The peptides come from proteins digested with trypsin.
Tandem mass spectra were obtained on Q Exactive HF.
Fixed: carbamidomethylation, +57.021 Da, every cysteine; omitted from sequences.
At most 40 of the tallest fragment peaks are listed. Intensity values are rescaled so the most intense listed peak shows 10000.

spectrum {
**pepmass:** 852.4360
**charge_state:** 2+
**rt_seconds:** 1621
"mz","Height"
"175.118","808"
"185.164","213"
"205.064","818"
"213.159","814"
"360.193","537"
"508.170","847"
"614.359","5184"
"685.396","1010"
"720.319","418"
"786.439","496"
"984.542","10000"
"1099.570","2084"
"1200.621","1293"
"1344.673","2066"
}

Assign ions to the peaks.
{"y1": 175.12, "a2": 185.16, "M[Oxidation]G internal": 205.06, "b2": 213.16, "b3": 360.19, "y6": 614.36, "y7": 685.40, "b7": 720.32, "y8": 786.44, "y10": 984.54, "y11": 1099.57, "y12": 1200.62, "y14": 1344.67}

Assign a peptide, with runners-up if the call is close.
VLM[Oxidation]GSTDPTTAPAGTIR
Estimated confidence: 0.99

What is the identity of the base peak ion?
For m/z 984.542, the assignment is y10: the last 10 residues (PTTAPAGTIR), charge 1+.

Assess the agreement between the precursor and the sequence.
The computed m/z is 852.4353; the error is therefore +0.9 ppm.